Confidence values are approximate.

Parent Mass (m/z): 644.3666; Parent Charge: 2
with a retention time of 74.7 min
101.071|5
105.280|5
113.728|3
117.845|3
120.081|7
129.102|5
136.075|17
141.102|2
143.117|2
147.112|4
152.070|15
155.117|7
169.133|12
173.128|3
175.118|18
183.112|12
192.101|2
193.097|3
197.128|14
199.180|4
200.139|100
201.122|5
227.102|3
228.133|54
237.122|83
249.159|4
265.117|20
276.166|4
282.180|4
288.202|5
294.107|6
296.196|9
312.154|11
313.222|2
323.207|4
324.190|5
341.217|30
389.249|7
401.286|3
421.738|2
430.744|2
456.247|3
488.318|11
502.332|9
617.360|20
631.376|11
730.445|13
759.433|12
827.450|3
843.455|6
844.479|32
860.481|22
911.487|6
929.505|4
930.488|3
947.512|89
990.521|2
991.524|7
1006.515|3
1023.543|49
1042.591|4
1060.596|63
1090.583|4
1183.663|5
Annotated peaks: imm Q at 101.071, int. LS-28 at 173.128, y1 at 175.118, int. LS-18 at 183.112, a2 at 200.139, int. LS at 201.122, b2 at 228.133, y2 at 288.202, a3 at 313.222, b3-18 at 323.207, b3-17 at 324.190, b3 at 341.217, y3 at 401.286, y7-18^2 at 421.738, y7^2 at 430.744, y4 at 502.332, y5 at 631.376, y6 at 759.433, y7-17 at 843.455, y7 at 860.481, y8-18 at 929.505, y8-17 at 930.488, y8 at 947.512, y9-18 at 1042.591, y9 at 1060.596
Likeliest peptide: NLLSTQETLIR
Est. probability: 0.99
Modifications: none
Chemical formula: C55H98N16O19
Share of listed intensity explained: 53%
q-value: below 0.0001
Source protein: Exocyst component Exo84 C-terminal domain-containing protein (AXG93_2997s1250, A0A176VRM7)
Measured neutral mass: 1286.719 Da
Order not shown by the fragments: N1-L2

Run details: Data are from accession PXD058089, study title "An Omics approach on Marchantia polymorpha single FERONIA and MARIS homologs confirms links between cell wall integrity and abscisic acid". The sample material stems from Marchantia polymorpha. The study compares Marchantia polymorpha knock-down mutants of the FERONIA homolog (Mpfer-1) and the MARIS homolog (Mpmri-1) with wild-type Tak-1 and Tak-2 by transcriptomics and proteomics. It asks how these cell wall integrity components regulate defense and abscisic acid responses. Sample details: run type: fraction series; material: thallus with rhizoids; pooled conditions: Tak-1, Tak-2, Mpfer-1, Mpmri-1; extract: strong cation exchange fractionation; fraction: SCX fraction 8. Cleaved with trypsin. How were the spectra acquired? On Q Exactive Plus, using HCD.